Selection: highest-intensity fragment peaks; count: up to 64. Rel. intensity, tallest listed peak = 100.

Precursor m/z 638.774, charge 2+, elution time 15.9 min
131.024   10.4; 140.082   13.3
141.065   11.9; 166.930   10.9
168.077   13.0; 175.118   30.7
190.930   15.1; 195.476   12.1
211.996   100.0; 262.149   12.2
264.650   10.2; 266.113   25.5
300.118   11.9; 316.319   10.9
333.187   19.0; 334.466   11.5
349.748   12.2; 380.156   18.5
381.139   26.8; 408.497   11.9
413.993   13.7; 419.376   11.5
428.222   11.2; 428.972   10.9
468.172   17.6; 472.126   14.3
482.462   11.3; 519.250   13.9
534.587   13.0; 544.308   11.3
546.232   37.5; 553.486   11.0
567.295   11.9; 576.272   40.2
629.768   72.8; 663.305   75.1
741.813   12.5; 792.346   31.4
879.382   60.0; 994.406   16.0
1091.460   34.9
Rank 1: QGPDSESGGEASR (99%)
Mods: none
Explained intensity: 61%
Backbone bonds with an ion: 10 of 12
Taxon: Mus musculus
Stretches of unproven order: Q1-G2, G9-E10
Fragment assignments: 663.305 = y7, 629.768 = precursor-18(2+), 879.382 = y9, 576.272 = y6, 546.232 = y11(2+), 1091.460 = y11, 792.346 = y8, 175.118 = y1, 381.139 = b4-17, 266.113 = b3-17, 333.187 = y3, 380.156 = b4-18, 468.172 = b5-17, 994.406 = y10, 519.250 = y5, 168.077 = b2-18, 262.149 = y2, 300.118 = int PDS

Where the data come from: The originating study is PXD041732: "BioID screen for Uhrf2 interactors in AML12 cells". Sample: Mus musculus. The study asks which proteins interact with the ubiquitin ligase Uhrf2 in hepatocytes, since Uhrf2 regulates liver regeneration. AML12 cells with doxycycline-inducible Uhrf2-BioID were biotin-labelled, some also treated with the proteasome inhibitor MG-132, and biotinylated proteins were pulled down with streptavidin for mass spectrometry. Proteolysis was carried out with trypsin. Measured on Q Exactive HF.